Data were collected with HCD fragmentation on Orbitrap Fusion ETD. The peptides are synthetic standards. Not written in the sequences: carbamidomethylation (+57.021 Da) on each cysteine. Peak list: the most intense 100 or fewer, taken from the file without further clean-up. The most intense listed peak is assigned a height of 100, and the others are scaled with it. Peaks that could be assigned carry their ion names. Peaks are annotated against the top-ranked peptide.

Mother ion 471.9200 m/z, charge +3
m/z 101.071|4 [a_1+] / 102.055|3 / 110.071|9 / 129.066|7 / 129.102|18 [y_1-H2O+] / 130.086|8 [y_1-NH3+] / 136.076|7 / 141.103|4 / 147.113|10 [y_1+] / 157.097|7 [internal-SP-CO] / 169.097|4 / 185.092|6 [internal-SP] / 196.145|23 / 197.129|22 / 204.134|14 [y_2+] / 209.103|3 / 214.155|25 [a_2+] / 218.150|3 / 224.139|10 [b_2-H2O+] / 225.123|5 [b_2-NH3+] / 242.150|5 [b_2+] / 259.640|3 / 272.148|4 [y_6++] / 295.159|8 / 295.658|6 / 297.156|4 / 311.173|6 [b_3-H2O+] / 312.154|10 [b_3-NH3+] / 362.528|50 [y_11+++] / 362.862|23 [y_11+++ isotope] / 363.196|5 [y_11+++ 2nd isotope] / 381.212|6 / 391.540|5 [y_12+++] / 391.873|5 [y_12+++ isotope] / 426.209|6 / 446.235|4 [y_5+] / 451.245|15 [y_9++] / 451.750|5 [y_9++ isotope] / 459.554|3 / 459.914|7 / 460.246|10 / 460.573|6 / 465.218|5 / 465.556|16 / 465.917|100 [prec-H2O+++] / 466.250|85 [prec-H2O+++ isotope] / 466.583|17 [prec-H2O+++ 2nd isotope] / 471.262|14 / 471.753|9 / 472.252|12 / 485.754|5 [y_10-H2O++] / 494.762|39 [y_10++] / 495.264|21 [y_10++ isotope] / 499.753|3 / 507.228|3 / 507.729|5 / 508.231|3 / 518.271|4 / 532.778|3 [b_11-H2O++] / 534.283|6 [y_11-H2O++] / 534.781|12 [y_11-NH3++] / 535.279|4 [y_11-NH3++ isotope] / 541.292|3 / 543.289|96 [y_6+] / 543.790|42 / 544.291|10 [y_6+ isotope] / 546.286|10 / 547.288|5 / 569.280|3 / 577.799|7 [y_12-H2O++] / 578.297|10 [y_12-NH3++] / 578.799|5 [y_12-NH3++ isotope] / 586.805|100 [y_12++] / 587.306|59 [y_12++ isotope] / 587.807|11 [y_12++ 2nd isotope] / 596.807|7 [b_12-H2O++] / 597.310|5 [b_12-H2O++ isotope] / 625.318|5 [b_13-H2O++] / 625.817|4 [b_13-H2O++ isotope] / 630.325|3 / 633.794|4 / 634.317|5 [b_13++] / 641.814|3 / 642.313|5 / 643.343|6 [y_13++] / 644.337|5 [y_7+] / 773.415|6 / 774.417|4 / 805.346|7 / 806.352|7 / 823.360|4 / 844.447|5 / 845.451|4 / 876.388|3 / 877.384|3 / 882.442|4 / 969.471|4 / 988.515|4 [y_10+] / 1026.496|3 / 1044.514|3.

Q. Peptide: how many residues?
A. Residue count: 14.

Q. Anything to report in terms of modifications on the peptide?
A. None.

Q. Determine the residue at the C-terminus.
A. Lysine, symbol K.

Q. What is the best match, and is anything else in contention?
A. QISPSTRTPGGQGK
Chance of being right: 99%